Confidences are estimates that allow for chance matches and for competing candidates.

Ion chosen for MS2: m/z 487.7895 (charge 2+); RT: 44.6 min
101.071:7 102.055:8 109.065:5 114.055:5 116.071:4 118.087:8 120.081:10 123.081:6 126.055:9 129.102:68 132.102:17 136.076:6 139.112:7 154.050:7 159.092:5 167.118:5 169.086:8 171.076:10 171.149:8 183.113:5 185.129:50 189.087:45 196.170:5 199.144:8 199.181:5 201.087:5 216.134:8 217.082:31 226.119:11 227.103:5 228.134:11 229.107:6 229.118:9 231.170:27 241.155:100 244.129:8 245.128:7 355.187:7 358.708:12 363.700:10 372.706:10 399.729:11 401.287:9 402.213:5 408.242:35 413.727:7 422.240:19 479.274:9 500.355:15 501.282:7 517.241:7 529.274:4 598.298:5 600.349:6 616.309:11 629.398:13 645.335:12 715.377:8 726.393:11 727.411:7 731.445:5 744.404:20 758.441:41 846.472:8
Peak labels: 132.102 (y1), 231.170 (y2), 731.445 (y6), 846.472 (y7), 244.129 (b2), 517.241 (b4), 645.335 (b5), 744.404 (b6), 372.706 (b6²⁺), 422.240 (b7²⁺), 226.119 (b2-H2O), 227.103 (b2-NH3), 726.393 (b6-H2O), 363.700 (b6-H2O²⁺), 413.727 (b7-NH3²⁺), 216.134 (a2), 402.213 (a3), 479.274 (prec-NH3²⁺), 501.282 (internal WSKV), 159.092 (immonium W)
Peptide: KDWSKVVL, probability 0.99
PTMs: none
Monoisotopic mass: 973.5597 Da
Error: +4.9 ppm
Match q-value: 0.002
Species: Mus musculus
Neutral mass: 973.564 Da
Residues whose order the peaks leave open: W3-S4

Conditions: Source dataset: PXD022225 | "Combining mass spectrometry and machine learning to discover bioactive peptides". Source species: Mus musculus. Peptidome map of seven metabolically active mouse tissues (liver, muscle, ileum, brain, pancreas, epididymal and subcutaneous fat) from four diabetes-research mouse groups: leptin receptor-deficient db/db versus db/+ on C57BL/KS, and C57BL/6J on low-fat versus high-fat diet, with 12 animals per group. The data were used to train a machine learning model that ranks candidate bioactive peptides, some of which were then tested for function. Experimental condition: material: brain; strain: C57BL/KS; genotype: Lepr db/+; health: lean control; time: age 15 weeks. Which protease was used? None; the peptides were measured undigested. Ions fragmented via HCD.